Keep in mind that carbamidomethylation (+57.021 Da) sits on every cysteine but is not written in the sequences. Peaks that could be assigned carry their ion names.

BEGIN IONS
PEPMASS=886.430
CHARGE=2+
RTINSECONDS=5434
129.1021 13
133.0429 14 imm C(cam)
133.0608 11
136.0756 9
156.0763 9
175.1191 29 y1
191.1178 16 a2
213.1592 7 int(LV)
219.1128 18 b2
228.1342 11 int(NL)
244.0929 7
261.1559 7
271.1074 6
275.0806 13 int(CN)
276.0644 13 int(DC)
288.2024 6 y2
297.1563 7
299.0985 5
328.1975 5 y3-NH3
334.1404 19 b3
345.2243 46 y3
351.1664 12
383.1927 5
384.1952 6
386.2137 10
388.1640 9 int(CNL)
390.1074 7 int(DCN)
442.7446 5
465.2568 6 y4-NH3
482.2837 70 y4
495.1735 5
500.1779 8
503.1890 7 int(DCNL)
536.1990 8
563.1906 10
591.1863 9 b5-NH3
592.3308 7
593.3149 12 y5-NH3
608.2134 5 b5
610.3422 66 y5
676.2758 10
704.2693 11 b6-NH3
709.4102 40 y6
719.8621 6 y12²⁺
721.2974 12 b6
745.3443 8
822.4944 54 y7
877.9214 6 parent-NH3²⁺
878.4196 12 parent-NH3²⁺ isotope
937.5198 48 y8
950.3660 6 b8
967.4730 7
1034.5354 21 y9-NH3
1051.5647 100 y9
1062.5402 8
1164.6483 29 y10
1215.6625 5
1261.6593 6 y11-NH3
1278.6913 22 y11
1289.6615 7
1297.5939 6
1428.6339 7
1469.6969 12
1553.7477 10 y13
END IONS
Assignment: FADCNLNDLVQHGLR
How sure: 99%
Calculated monoisotopic mass: 1770.8472 Da
Protein: Proteasome subunit alpha type (psma1, A0A8C4F3R5)
Location: 183-197
Observed mass: 1770.845 Da

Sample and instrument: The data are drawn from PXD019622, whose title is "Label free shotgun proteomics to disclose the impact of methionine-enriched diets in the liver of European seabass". The sample analysed here came from Dicentrarchus labrax. Recorded for this sample: material: liver; time: 85 days of feeding. Proteins were digested with trypsin. What were the spectra measured on? Q Exactive.